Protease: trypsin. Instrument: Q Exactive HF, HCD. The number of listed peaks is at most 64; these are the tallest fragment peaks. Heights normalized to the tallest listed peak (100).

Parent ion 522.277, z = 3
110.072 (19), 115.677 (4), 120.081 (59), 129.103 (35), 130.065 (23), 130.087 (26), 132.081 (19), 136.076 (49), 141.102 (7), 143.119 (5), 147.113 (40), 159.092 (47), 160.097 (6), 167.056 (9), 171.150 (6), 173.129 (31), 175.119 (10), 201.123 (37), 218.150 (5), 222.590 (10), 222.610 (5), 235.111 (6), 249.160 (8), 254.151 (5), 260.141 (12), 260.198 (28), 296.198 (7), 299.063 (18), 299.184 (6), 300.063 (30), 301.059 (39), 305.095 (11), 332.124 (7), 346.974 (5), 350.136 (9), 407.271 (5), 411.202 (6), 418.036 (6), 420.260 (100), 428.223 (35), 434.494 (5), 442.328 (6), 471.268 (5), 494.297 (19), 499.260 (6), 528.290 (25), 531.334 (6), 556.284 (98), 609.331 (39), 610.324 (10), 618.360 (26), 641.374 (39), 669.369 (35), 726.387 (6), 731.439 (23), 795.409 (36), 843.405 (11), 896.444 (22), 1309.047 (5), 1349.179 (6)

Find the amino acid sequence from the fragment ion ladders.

Neutral mass 1563.809 Da (precursor m/z 522.277, 3+).

y-ion series, C-terminus onward, starting at 19.018 (water plus a proton):
y1 147.113: +128.095 = K
y2 260.198: +113.085 = L/I
y3 407.271: +147.073 = F
y4 494.297: +87.026 = S
y5 609.331: +115.034 = D
y6 795.409: +186.078 = W
y7 896.444: +101.035 = T
The gap from the last y ion to the whole peptide (MH+) is 668.37, which corresponds to a gap, not read here

b fragments, read from the N-terminus, starting with one proton (1.007):
b ion 299.184: +298.177 = a gap, not read here
b ion 428.223: +129.039 = E
b ion 499.260: +71.037 = A
b ion 556.284: +57.024 = G
b ion 669.369: +113.085 = L/I

These steps get as far as [298.177 Da]EAGLTWDSFLK, leaving the gaps open. Mass does not tell L from I, so L stands for either.

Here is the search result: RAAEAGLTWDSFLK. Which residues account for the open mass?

- RAA: calculated 298.175, observed 298.177
Whole peptide: calculated 1563.805 Da, measured 1563.809.

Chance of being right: 99%
Assigned peaks: immonium F at 120.081 | y1-18 at 129.103 | y1-17 at 130.087 | y1 at 147.113 | immonium W at 159.092 | immonium W+i at 160.097 | y2 at 260.198 | b3 at 299.184 | int(DSF-18) at 332.124 | int(DSF) at 350.136 | y3 at 407.271 | b4-17 at 411.202 | b4 at 428.223 | a5 at 471.268 | y4 at 494.297 | b5 at 499.260 | a6 at 528.290 | b6 at 556.284 | y5 at 609.331 | a7 at 641.374 | b7 at 669.369 | y6 at 795.409 | y7 at 896.444